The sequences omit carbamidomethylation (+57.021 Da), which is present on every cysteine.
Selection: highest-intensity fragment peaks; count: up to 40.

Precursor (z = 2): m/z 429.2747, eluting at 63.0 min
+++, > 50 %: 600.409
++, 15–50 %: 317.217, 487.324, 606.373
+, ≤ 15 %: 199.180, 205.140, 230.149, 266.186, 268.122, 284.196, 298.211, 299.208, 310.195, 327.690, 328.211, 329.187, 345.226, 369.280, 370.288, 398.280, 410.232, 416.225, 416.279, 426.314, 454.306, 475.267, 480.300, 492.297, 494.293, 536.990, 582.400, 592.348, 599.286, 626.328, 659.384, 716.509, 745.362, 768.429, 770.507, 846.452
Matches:
#1 SGLLAVIGK [99%]
Mods: none; Formula: C39H72N10O11; Calculated mass: 856.5382 Da; Error: -3.9 ppm; Bonds covered: 5 of 8; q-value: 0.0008; Measured neutral mass: 856.535 Da
Peak identities: a3 (230.149) | internal GLL (284.196) | internal LLA (298.211) | y3-H2O (299.208) | y3 (317.217) | y4 (416.279) | y5 (487.324) | y6 (600.409) | y8 (770.507)

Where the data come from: Species: Flavobacterium johnsoniae. Experimental condition: medium: CYE medium. Digest: trypsin. These spectra were measured on timsTOF Pro.